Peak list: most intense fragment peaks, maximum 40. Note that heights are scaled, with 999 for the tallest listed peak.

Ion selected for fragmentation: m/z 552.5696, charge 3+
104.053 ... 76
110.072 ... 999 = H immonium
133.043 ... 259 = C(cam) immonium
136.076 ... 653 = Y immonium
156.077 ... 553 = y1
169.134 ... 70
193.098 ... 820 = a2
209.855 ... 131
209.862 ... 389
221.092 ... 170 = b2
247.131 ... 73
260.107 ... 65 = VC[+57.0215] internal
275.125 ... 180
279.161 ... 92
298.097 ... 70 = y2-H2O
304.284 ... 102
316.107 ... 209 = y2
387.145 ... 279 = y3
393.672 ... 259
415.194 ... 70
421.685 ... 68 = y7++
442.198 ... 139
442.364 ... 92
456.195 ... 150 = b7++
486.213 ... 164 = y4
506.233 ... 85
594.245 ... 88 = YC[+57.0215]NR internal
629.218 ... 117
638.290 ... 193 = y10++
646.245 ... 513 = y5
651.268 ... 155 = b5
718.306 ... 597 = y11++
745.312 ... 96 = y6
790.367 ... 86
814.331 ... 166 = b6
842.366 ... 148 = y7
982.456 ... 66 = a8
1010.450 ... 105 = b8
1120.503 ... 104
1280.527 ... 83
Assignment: GYC[+57.0215]NRYPVC[+57.0215]VAC[+57.0215]H
P(correct): 99%
Formula: C69H102N22O20S3
Mass error: +4.0 ppm
Explained intensity: 75%
Taxon: Homo sapiens
Neutral mass: 1654.687 Da
Residues the ladder does not order: G1-Y2, N4-R5

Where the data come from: Sample from Homo sapiens. Sample conditions: strain: U2OS; material: cells; method: Q Exactive HF; fraction: F4. Method used for fragmentation: HCD.